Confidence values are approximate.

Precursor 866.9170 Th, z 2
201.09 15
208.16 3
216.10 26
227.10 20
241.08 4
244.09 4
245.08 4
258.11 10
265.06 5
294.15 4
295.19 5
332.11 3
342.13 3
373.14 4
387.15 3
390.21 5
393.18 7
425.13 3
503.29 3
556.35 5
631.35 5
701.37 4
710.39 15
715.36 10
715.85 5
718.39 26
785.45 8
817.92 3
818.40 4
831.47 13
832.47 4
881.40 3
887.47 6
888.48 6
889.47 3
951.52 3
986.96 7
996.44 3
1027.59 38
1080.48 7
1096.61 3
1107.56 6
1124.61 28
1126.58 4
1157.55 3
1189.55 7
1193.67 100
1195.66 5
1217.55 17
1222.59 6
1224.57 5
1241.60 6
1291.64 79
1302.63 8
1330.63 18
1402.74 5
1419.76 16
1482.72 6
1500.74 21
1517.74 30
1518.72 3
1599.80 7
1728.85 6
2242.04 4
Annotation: 390.21 (y3) | 503.29 (y4) | 631.35 (y5) | 718.39 (y6) | 831.47 (y7) | 1027.59 (y9) | 1291.64 (y11) | 1517.74 (y13) | 216.10 (b2) | 701.37 (y6-NH3) | 1096.61 (y10-H3PO4) | 1193.67 (y11-H3PO4) | 1419.76 (y13-H3PO4) | 710.39 (y13-H3PO4++) | 227.10 (PE internal) | 265.06 (PS(+79.97) internal)
Peptide: SQPEPS(+79.97)PVLSQLSQR
Reliability: secure
Close rivals: nothing close
Elemental formula: C70H118N21O28P
Calculated monoisotopic mass: 1731.8193 Da
Source protein: Ubiquitin-associated protein 2 (UBAP2, Q5T6F2)
Position in protein: 427-441
Organism: Homo sapiens
Measured neutral mass: 1731.819 Da

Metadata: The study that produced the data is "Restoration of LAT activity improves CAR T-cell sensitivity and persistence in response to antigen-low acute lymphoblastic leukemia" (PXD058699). Sampled organism(s): Homo sapiens. Enzymatic digestion was performed using trypsin. The instrument used was Q Exactive HF-X. The peak lists were processed by MaxQuant, which moves fragments of known charge to their 1+ m/z.